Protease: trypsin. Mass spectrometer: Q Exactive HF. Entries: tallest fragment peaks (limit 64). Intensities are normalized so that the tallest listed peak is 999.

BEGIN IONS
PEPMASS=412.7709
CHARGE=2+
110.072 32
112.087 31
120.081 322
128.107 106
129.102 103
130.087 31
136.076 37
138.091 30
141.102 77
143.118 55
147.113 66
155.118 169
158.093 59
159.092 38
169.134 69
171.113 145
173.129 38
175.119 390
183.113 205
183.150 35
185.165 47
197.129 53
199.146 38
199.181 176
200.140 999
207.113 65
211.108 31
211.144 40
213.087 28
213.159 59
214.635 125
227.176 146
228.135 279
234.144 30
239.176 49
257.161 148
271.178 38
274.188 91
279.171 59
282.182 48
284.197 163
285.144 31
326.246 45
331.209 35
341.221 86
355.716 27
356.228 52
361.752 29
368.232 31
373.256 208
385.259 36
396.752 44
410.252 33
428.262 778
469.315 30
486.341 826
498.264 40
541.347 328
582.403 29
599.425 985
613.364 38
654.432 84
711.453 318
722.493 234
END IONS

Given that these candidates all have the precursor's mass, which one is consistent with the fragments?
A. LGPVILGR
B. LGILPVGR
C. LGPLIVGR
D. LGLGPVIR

B, LGILPVGR. Totals of matched b and y ions: 5 for A, 11 for B, 6 for C and 9 for D.

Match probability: 0.95
Annotation: y1+ = 175.119; y3+ = 331.209; y4+ = 428.262; y4++ = 214.635; y5+ = 541.347; y5++ = 271.178; y6+ = 654.432; y7+ = 711.453; y7++ = 356.228; b2+ = 171.113; b3+ = 284.197; y1-NH3+ = 158.093; y4-H2O+ = 410.252; a2+ = 143.118; imm(R-NH3) = 112.087